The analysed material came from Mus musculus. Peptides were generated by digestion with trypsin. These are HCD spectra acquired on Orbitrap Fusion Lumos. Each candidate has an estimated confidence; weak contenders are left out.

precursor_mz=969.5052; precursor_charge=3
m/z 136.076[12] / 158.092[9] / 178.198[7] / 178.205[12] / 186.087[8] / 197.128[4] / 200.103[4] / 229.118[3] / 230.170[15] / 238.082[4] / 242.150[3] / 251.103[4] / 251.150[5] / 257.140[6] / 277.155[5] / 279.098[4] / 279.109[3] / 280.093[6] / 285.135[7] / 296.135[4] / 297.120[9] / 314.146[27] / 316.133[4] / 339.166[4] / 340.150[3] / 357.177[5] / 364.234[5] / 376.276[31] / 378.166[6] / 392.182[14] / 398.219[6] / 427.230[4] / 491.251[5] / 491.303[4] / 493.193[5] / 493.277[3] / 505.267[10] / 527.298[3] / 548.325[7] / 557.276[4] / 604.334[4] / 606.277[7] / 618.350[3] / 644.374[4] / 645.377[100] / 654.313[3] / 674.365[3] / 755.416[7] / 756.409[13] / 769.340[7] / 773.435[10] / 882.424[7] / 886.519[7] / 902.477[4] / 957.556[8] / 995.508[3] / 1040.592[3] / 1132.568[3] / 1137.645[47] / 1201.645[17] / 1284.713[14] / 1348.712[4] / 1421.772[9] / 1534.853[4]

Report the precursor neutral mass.
2905.494 Da, the result of (m/z minus 1.00728) times 3.

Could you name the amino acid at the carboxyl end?
Lysine (K).

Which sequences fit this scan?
{"NAQLDYVDLYIIHFPM[Oxidation]ALQPGDK[TMT6plex]": "95%"}

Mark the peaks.
y1	376.28
y2	491.30
y3	548.33
y4	645.38
y5	773.44
y6	886.52
y7	957.56
y9	1201.65
y10	1348.71
b2	186.09
b3	314.15
b4	427.23
y5-NH3	756.41
y8-CH4SO	1040.59
y9-CH4SO	1137.65
y10-CH4SO	1284.71
y11-CH4SO	1421.77
y12-CH4SO	1534.85
b3-H2O	296.14
b3-NH3	297.12
a2	158.09
internal-AQ	200.10
internal-LD	229.12
internal-QL	242.15
internal-DY-CO	251.10
internal-IH	251.15
internal-HF-CO	257.14
internal-LY	277.16
internal-DY	279.10
internal-HF	285.14
internal-PM[Oxidation]A	316.13
internal-QLD	357.18
internal-IIH	364.23
internal-DYV	378.17
internal-LDY	392.18
internal-IHF	398.22
internal-LDYV	491.25
internal-DYVD	493.19
internal-DLYI	505.27
internal-YIIH	527.30
internal-PM[Oxidation]ALQ	557.28
immonium Y	136.08
cleaved tag	230.17

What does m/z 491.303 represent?
What appears at m/z 491.303 is y2, namely the last 2 residues (DK), charge 1+.

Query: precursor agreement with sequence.
A theoretical m/z of 969.5035 puts the error at +1.7 ppm.

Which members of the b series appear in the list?
b2, b3 and b4.